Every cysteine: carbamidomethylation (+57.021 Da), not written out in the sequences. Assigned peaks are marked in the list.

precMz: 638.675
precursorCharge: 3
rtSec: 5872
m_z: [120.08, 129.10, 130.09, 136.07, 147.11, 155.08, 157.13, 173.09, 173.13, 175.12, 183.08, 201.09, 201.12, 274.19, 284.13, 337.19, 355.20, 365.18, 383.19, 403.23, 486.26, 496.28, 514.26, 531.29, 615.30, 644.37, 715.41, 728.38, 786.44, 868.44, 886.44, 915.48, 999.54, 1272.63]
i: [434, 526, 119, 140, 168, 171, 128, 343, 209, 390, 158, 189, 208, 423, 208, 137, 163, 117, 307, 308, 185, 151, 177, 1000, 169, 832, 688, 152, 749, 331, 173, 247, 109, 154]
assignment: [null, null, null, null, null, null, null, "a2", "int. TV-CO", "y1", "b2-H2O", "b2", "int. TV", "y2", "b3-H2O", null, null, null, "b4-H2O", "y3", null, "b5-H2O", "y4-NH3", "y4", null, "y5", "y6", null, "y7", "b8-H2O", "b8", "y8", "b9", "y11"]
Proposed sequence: EATVLKEDLEAALQEVR [0.99]
Modifications: none | Formula: C82H140N22O30 | Calculated monoisotopic mass: 1913.0106 Da | Backbone bonds with an ion: 11 of 16 | From protein: Catenin alpha 3 (Ctnna3, A0A0G2JX81) | Location: 98-114 | Neutral mass: 1913.003 Da

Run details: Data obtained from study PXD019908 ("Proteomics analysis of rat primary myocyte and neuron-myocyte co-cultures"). The sample is from Rattus norvegicus. Digestion enzyme: trypsin. MS instrument: Q Exactive.